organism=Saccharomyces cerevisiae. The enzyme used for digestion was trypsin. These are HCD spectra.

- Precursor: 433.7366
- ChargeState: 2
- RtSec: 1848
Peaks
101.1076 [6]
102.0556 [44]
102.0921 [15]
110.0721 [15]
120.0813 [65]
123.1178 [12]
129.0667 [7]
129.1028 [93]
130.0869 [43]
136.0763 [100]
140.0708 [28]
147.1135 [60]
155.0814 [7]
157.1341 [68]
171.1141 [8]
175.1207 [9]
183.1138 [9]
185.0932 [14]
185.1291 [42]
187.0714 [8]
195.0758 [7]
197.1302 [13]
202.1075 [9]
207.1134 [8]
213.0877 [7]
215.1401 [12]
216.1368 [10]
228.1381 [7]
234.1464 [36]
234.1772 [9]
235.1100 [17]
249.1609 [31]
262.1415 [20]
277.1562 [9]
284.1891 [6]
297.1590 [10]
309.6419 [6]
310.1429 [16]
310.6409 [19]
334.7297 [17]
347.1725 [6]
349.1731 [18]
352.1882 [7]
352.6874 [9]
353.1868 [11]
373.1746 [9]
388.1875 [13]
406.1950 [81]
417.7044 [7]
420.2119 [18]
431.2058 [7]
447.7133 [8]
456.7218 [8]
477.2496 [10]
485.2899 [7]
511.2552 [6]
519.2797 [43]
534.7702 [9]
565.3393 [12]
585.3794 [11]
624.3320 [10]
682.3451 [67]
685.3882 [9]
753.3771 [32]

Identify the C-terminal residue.
Lysine (K)

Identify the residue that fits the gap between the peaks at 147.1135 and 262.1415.
Observed 115.0280, residue mass 115.0269, matched to aspartate (D).

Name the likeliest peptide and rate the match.
1) LAYIGSDK - 99%

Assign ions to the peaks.
Imm-K at 101.1076, y1-H2O at 129.1028, y1-NH3 at 130.0869, Imm-Y at 136.0763, y1 at 147.1135, a2 at 157.1341, internal IG at 171.1141, b2 at 185.1291, internal AY-CO at 207.1134, internal AY at 235.1100, internal YI-CO at 249.1609, y2 at 262.1415, internal YI at 277.1562, y3 at 349.1731, internal IGSD at 373.1746, y4-H2O at 388.1875, y4 at 406.1950, y5 at 519.2797, y6 at 682.3451, y7 at 753.3771

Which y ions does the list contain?
y1, y2, y3, y4, y5, y6 and y7.

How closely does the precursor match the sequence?
The deviation from the calculated m/z of 433.7345 is +4.7 ppm.

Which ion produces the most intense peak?
m/z 136.0763, ion Imm-Y, the immonium ion of tyrosine.